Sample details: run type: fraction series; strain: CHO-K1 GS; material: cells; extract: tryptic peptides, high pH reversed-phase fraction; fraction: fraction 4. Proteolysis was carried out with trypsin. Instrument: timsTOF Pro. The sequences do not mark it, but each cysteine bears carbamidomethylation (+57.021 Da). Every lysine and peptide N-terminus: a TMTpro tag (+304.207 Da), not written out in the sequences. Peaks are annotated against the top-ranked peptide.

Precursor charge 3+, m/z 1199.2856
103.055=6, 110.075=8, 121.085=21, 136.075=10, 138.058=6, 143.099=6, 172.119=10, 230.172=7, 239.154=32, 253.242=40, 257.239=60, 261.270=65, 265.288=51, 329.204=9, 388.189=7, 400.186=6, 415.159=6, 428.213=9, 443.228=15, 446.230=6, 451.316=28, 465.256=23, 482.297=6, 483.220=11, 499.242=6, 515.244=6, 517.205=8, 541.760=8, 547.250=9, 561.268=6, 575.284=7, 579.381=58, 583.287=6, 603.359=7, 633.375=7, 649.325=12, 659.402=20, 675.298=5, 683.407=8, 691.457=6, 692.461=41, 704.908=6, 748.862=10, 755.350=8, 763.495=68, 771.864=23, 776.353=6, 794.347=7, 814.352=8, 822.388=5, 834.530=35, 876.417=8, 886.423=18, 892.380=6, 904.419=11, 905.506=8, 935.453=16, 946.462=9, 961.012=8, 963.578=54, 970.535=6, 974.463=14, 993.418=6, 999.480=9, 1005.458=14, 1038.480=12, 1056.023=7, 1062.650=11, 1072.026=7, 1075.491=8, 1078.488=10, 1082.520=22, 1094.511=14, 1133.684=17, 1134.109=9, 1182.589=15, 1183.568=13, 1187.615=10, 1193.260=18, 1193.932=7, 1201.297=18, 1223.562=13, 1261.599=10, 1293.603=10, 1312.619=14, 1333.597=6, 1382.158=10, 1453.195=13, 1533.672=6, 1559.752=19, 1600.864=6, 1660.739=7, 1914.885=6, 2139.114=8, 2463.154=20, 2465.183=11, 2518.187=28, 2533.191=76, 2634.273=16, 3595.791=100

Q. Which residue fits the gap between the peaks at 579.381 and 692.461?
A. The step is 113.080; leucine or isoleucine (L/I) has residue mass 113.084 and matches it.

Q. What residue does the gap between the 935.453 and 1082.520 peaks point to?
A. The two peaks differ by 147.067; this matches phenylalanine (F), residue mass 147.068.

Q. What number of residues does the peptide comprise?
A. 28 residues.

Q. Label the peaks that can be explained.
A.
415.159 internal-QGND
428.213 internal-QAVE
451.316 y1+
482.297 y6++
579.381 y2+
649.325 b3+
692.461 y3+
704.908 y10++
763.495 y4+
834.530 y5+
935.453 b7+
963.578 y6+
1062.650 y7+
1082.520 b8+
1133.684 y8+
1183.568 b9+
1193.260 p-H2O+++
1312.619 b10-H2O+
1559.752 b12+
2463.154 b20+

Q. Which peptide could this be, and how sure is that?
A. CPSGAGTFTFQTTQGNDIFQAVEAAIQK
Confidence: 99%
Alternative assignments: nothing close

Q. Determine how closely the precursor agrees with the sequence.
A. The deviation from the calculated m/z of 1199.2831 is +2.1 ppm.

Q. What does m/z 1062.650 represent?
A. The peak at m/z 1062.650 is y7+: the last 7 residues (VEAAIQK), charge 1+.

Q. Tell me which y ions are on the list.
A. y1, y2, y3, y4, y5, y6, y7, y8 and y10.

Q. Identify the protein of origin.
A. Docking protein 1 (Dok1, G3I7U7), residues 222 to 249.